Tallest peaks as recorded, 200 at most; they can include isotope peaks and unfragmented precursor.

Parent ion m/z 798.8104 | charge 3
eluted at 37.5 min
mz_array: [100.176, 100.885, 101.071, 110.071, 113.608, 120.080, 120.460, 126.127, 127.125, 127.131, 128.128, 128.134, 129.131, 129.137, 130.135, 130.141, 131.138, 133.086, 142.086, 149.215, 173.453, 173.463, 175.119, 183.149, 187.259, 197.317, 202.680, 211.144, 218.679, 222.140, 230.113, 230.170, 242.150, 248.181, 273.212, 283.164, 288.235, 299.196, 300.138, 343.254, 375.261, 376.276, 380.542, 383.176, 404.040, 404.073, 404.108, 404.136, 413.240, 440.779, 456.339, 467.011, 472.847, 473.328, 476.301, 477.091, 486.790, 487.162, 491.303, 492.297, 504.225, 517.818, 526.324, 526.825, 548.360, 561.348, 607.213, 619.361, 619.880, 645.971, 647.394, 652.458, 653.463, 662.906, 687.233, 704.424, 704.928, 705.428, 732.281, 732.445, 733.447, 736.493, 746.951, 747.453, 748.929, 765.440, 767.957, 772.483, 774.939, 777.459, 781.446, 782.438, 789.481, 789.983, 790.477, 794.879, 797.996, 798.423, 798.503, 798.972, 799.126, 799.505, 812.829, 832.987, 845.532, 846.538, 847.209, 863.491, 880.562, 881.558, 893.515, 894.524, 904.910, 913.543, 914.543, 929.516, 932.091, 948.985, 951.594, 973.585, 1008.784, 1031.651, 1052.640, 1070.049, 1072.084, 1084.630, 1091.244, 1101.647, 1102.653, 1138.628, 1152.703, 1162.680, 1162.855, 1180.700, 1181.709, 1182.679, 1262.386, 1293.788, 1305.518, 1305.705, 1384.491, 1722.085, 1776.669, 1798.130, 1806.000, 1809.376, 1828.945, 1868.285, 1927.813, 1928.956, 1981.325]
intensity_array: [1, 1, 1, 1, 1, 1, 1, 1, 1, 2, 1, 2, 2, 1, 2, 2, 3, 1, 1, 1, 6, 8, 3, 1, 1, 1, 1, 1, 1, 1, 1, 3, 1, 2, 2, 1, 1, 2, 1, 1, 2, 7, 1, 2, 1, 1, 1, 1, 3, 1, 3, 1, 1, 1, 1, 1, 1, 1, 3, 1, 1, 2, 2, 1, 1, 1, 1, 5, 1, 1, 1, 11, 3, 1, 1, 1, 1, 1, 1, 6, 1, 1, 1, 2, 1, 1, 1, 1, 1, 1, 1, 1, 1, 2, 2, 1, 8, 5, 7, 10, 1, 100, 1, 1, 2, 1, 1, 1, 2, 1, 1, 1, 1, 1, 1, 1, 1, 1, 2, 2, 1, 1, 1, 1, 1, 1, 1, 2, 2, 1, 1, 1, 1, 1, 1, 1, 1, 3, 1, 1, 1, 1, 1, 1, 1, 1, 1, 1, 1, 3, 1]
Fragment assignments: [(376.276, "y1"), (491.303, "y2"), (619.361, "y3"), (732.445, "y4"), (845.532, "y5"), (973.585, "y6"), (1101.647, "y7"), (343.254, "b1"), (456.339, "b2"), (652.458, "b4"), (880.562, "b6"), (951.594, "b7"), (1052.640, "b8"), (1180.700, "b9"), (1293.788, "b10"), (1084.630, "y7-NH3"), (748.929, "y11-H2O++"), (1162.680, "b9-H2O"), (1152.703, "a9"), (300.138, "PMA internal"), (101.071, "immonium Q"), (230.170, "tag ion"), (126.127, "reporter ion"), (127.125, "reporter ion"), (127.131, "reporter ion"), (128.128, "reporter ion"), (128.134, "reporter ion"), (129.131, "reporter ion"), (129.137, "reporter ion"), (130.135, "reporter ion"), (130.141, "reporter ion"), (131.138, "reporter ion"), (653.463, "b4 isotope"), (733.447, "y4 isotope"), (846.538, "y5 isotope"), (881.558, "b6 isotope"), (1102.653, "y7 isotope"), (1181.709, "b9 isotope")]
Interpretation: (tmt)-LIPVPMATQIQQLLQDK(tmt) (99%)
Monoisotopic mass: 2393.4122 Da; Precursor mass error: -1.2 ppm; Intensity explained: 26%; Backbone bonds with an ion: 14 of 16; Taxon: Homo sapiens

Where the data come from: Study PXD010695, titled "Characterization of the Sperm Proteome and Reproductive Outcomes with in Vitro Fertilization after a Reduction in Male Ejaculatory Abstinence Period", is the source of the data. The sample under study is from Homo sapiens. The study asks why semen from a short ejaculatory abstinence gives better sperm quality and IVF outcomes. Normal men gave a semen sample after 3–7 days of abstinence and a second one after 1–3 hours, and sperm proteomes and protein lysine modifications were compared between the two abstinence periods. Sample conditions: material: sperm from semen; clinical group: normal. Peptides were produced with trypsin as the protease. Data were collected with HCD fragmentation on Orbitrap Fusion.